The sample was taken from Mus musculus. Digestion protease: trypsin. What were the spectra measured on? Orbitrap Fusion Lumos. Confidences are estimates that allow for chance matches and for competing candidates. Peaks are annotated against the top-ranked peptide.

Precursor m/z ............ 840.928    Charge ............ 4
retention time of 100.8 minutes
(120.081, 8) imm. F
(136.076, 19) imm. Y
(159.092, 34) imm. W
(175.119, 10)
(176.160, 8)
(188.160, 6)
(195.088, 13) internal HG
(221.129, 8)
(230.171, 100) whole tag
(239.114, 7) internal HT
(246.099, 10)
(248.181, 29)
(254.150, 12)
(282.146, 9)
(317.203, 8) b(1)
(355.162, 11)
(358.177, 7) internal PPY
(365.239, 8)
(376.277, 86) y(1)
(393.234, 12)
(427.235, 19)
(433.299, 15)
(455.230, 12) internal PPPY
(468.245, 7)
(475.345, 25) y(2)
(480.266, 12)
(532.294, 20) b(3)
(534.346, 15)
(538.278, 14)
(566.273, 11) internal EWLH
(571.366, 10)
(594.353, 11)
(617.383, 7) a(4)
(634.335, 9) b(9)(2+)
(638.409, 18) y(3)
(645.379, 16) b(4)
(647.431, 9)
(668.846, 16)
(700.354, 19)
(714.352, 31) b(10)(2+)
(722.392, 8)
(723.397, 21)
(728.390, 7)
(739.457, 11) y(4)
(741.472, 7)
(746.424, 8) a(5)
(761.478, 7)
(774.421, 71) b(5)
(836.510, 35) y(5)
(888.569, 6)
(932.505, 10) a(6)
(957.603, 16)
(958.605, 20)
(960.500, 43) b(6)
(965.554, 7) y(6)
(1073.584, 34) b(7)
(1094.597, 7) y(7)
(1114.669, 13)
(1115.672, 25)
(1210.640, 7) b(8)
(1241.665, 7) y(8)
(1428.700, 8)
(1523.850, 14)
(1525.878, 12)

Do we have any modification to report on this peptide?
Yes, it bears a TMT 6/10/11-plex tag on the N-terminus, carbamidomethylation on C10 and a TMT 6/10/11-plex tag on K24.

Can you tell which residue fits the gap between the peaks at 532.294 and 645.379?
Spacing 113.085 -> leucine or isoleucine (L/I), residue mass 113.084.

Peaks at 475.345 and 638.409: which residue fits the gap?
Measured gap 163.064 versus residue mass 163.063: a match to tyrosine (Y).

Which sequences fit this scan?
[TMT6plex]-STNLEWLHGC[Carbamidomethyl]PPPYHTFEEPTYVK[TMT6plex]
Estimated confidence: very high, 99%
Other contenders: none

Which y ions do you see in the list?
y1, y2, y3, y4, y5, y6, y7 and y8.

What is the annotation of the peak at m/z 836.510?
The peak at m/z 836.510 belongs to y(5), i.e. the last 5 residues (PTYVK), charge 1+.

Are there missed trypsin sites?
No.